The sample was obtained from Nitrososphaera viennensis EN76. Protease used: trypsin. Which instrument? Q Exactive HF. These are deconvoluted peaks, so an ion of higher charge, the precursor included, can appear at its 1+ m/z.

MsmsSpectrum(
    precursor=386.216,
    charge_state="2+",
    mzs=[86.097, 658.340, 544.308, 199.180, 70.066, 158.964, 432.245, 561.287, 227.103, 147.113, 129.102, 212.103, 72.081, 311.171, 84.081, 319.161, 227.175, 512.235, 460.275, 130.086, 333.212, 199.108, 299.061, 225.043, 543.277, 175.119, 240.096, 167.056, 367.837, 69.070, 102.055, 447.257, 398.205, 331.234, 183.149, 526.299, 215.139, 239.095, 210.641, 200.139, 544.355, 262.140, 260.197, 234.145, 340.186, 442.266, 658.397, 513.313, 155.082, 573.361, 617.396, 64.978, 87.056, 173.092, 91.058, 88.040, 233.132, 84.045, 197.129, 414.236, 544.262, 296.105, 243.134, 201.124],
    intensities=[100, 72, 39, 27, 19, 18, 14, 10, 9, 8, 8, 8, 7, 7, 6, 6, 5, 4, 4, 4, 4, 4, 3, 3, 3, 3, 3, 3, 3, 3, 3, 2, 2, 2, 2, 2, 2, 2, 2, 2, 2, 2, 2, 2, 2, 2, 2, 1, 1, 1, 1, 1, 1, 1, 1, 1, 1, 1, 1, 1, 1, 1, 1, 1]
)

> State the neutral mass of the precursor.
Multiplying (m/z − 1.00728) by 2 gives a neutral mass of 770.417 Da.

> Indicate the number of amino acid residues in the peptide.
7 amino acid residues.

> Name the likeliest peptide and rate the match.
#1 IPEIGDK	firm

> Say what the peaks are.
Imm-P 70.07, Imm-E-18 84.05, Imm-K-17 84.08, Imm-L/I 86.10, Imm-D 88.04, Imm-E 102.06, y1-18 129.10, y1-17 130.09, y1 147.11, a2 183.15, int. PE-28 199.11, int. EI-28 215.14, int. PE 227.10, int. EI 243.13, y2 262.14, y3 319.16, b3 340.19, y4-18 414.24, y4 432.25, int. PEIGD 512.24, y5-18 543.28, y5-17 544.26, y5 561.29, y6 658.34

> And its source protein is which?
DNA-directed RNA polymerase subunit beta (rpoB, A0A060HG39), residues 837 to 843.

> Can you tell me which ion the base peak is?
Ion: Imm-L/I. m/z: 86.097. Corresponds to the immonium ion of leucine or isoleucine.